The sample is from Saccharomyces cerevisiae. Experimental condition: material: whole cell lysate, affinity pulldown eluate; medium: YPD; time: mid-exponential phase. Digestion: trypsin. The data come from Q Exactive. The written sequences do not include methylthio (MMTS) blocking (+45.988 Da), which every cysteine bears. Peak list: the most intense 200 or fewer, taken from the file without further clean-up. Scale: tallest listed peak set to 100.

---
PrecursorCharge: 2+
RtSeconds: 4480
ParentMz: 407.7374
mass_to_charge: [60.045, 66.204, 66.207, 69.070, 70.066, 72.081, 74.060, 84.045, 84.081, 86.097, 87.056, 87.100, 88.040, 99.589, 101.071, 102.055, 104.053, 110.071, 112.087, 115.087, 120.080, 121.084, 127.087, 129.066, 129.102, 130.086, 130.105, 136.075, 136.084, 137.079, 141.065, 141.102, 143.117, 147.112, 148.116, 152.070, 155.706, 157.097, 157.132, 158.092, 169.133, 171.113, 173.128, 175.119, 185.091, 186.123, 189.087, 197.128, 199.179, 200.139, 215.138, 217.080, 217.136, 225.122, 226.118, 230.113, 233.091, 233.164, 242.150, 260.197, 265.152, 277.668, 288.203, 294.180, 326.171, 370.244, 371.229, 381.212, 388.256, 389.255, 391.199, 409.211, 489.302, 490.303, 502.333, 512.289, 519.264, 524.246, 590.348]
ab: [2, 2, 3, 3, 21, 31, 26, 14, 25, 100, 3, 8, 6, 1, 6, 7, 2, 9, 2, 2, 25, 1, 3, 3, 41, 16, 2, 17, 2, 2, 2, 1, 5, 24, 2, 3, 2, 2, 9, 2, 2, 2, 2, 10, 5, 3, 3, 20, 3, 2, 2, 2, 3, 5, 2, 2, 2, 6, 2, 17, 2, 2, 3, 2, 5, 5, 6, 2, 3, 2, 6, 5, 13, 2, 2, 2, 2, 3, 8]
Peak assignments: 147.112 [y1 +K]; 260.197 [y2 +L]; 388.256 [y3 +Q]; 489.302 [y4 +T]; 590.348 [y5 +T]; 225.122 [b2 +(pyro)-QL]; 326.171 [b3 +T]; 129.102 [y1-H2O]; 130.086 [y1-NH3]; 370.244 [y3-H2O]; 371.229 [y3-NH3]; 84.045 [a1]; 197.128 [a2]; 74.060 [immonium T]; 84.081 [immonium K-NH3]; 86.097 [immonium L/I]; 101.071 [immonium Q]; 87.100 [immonium L/I iso1]; 130.105 [y1-H2O iso1]; 148.116 [y1 iso1]; 490.303 [y4 iso1]
Suggested sequence: (pyro)-QLTTQLK (99%)
Modified residues: cyclisation to pyroglutamate on the N-terminus | Theoretical neutral mass: 813.4596 Da | Explained intensity: 57% | Backbone bonds with an ion: 5 of 6 | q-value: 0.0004 | Protein match: Protein GCN20 (GCN20, P43535) | Residues: 76-82 | Species: Saccharomyces cerevisiae | Stretches of unproven order: Q1-L2